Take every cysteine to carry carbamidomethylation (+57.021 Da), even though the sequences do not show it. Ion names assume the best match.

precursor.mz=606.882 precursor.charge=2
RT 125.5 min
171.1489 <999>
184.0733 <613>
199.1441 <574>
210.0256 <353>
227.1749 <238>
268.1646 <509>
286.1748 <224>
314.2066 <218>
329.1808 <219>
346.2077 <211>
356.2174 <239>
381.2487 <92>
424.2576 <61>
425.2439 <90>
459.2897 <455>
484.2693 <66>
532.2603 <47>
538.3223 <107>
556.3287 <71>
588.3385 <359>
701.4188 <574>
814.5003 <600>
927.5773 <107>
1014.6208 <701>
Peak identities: {"y3 +QAK": 346.21, "y4 +L": 459.29, "y5 +E": 588.34, "y6 +L": 701.42, "y7 +L": 814.50, "y8 +I": 927.58, "y9 +S": 1014.62, "b2 +VV": 199.14, "b3 +S": 286.17, "y3-NH3": 329.18, "b3-H2O": 268.16, "b4-H2O": 381.25, "a2": 171.15, "internal-IL": 227.17, "internal-SIL": 314.21, "internal-LLE": 356.22}
Sequence: VVSILLELQAK, very strong, 99%
Calculated monoisotopic mass: 1211.7489 Da | Cleavages seen: 7 of 10 | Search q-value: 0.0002 | Cleavage: one end was not made by the enzyme | Residues whose order the peaks leave open: Q9-K11

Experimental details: Source species: Salmo salar. Atlantic salmon were fed a fishmeal control diet or diets with soybean meal and/or Candida utilis yeast to study distal intestine responses and plasma proteome changes. Plasma from four fish per diet (fishmeal, soybean meal, soybean meal plus 200 g/kg C. utilis, fishmeal plus 200 g/kg C. utilis) was sampled after 30 days of feeding and analysed by label-free proteomics. Sample conditions: material: blood plasma. Digest: trypsin. The instrument was Q Exactive.